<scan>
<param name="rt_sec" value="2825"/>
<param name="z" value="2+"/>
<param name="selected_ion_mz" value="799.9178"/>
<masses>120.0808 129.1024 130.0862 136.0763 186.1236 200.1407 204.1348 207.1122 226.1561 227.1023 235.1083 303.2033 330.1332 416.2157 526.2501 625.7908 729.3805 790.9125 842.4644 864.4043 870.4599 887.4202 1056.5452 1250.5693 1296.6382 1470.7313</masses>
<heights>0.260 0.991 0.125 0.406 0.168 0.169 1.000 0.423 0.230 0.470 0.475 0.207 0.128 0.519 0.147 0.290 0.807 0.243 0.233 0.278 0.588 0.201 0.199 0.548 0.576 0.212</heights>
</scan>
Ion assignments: [(204.1348, "y2"), (303.2033, "y3"), (729.3805, "y7"), (842.4644, "y8"), (1470.7313, "y14"), (226.1561, "b2"), (870.4599, "b8"), (1296.6382, "b12"), (129.1024, "y1-18"), (130.0862, "y1-17"), (186.1236, "y2-18"), (526.2501, "b5-17"), (790.9125, "precursor-18^2+"), (227.1023, "int PE"), (330.1332, "int EAE")]
Peptide call: KPTSEVDLPEAEVGK
Certainty: very high, 99%
Error: +0.7 ppm
Backbone bonds with an ion: 6 of 14
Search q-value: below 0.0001
From protein: glutamate--tRNA ligase (LOC101244420, A0A3Q7EQU1)
Location: 208-222
Observed mass: 1597.821 Da

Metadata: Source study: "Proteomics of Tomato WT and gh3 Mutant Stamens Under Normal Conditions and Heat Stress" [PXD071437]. The origin of the sample is Solanum lycopersicum. Sample conditions: strain: Micro-Tom; material: stamens from 10 mm floral buds. Protease used: trypsin. Spectra from Q Exactive.